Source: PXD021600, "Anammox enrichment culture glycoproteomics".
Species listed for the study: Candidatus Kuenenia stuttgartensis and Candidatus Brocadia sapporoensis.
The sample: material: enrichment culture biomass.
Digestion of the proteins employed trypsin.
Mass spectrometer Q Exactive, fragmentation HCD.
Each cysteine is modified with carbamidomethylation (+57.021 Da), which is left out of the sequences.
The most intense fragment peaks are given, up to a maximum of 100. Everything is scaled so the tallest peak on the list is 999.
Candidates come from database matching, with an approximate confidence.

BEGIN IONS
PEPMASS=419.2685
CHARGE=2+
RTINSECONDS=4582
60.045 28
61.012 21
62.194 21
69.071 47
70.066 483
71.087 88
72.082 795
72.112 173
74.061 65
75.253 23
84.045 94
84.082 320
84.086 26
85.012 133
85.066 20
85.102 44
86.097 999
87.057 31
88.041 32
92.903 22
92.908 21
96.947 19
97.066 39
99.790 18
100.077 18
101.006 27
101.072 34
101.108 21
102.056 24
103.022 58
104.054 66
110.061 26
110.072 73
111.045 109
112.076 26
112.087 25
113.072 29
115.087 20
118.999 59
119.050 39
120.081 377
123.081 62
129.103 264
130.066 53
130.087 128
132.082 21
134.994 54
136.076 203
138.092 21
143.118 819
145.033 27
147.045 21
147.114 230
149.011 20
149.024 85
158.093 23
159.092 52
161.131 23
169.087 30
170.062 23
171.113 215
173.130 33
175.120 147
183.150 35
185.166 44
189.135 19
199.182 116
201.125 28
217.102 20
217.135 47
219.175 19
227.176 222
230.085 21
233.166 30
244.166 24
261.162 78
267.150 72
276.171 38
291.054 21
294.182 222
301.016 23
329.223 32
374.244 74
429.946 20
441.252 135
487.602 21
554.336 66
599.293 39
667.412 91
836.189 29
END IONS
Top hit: AVLLFFK
ID confidence: 0.98
Mods: none; Elemental formula: C44H68N8O8; Mass error: +7.7 ppm; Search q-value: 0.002; Protein match: Nucleoside diphosphate kinase (ndk, Q1PZI4); Residues: 88-94; Protein's organism: Kuenenia stuttgartiensis; Observed mass: 836.522 Da; Order not shown by the fragments: A1-V2
Interpreted peaks: immonium V at 72.08 | immonium K-NH3 at 84.08 | immonium L/I at 86.10 | immonium K at 101.11 | immonium F at 120.08 | y1-H2O at 129.10 | y1-NH3 at 130.09 | a2 at 143.12 | y1 at 147.11 | b2 at 171.11 | int(LL-CO) at 199.18 | int(LL) at 227.18 | int(LF-CO) at 233.17 | int(LF) at 261.16 | y2-H2O at 276.17 | y2 at 294.18 | int(LLF) at 374.24 | y3 at 441.25 | y4 at 554.34